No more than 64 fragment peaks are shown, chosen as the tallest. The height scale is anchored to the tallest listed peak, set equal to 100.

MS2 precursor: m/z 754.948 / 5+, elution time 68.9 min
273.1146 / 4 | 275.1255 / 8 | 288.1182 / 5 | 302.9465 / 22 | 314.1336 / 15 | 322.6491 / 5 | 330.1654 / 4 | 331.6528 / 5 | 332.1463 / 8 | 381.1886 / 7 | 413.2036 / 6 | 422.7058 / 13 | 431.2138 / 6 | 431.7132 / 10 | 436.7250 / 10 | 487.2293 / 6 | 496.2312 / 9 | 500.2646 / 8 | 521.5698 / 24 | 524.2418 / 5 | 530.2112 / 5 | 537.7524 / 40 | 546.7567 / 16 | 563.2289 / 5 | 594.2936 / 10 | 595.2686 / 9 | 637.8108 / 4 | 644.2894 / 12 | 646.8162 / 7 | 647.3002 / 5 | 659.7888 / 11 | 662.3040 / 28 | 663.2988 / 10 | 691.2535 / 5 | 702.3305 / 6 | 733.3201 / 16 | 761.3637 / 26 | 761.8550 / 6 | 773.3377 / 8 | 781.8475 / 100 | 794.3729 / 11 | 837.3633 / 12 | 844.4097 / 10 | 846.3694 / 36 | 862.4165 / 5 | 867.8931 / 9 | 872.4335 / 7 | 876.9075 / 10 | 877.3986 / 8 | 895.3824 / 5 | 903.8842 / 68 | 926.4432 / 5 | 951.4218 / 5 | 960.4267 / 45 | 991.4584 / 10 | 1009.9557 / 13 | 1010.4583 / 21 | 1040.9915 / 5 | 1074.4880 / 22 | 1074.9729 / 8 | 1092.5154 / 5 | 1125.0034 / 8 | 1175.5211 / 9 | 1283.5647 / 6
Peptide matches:
1. HHNSSVVTETISETTEVLDEPFEDSDSERPMPR	0.99
Calculated monoisotopic mass: 3769.7013 Da; Share of listed intensity explained: 90%; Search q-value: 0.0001; Species: Homo sapiens; Precursor neutral mass: 3769.704 Da; Stretches of unproven order: N3-S5, T15-E16, S25-D26, S27-R29, P30-R33
Fragment matches:
- b5-H2O(2+), 273.11
- b2, 275.13
- internal-TET-H2O, 314.13
- b6-H2O(2+), 322.65
- internal-VTE, 330.17
- b6(2+), 331.65
- internal-TET, 332.15
- b7(2+), 381.19
- b8-H2O(2+), 422.71
- internal-VTET, 431.21
- b8(2+), 431.71
- y7(2+), 436.73
- b9-H2O(2+), 487.23
- b9(2+), 496.23
- y4, 500.26
- y13(3+), 521.57
- y9(2+), 537.75
- b10(2+), 546.76
- b5, 563.23
- b11-H2O(2+), 594.29
- y10(2+), 595.27
- b12-H2O(2+), 637.81
- b6-H2O, 644.29
- b12(2+), 646.82
- y11(2+), 659.79
- b6, 662.30
- internal-PFEDSD, 691.25
- b13-H2O(2+), 702.33
- y12(2+), 733.32
- b7, 761.36
- b14(2+), 761.86
- y13-NH3(2+), 773.34
- y13(2+), 781.85
- y14-H2O(2+), 837.36
- b8-H2O, 844.41
- y14(2+), 846.37
- b8, 862.42
- b16-H2O(2+), 867.89
- y7, 872.43
- b16(2+), 876.91
- y15-NH3(2+), 895.38
- y15(2+), 903.88
- b17(2+), 926.44
- y16-H2O(2+), 951.42
- y16(2+), 960.43
- b9, 991.46
- y17(2+), 1009.96
- y17(2+) isotope, 1010.46
- y9, 1074.49
- b10, 1092.52
- y19(2+), 1125.00
- y20(2+), 1175.52
- y22(2+), 1283.56

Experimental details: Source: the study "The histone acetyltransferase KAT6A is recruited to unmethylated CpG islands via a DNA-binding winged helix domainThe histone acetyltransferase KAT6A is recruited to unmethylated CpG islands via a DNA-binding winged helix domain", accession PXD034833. The sample originates from Homo sapiens. Affinity purification–mass spectrometry to identify interaction partners of the histone acetyltransferase KAT6A. FLAG-HA-tagged wild-type KAT6A, a winged helix WH1 KQ-AA DNA-binding mutant and a FLAG-HA-GFP control were stably expressed in HEK293 cells and immunoprecipitated, in biological triplicates. Sample details: strain: HEK293; material: cells; extract: FLAG immunoprecipitation. The digestion used trypsin. The instrument in this experiment was Q Exactive HF; ions were fragmented by HCD.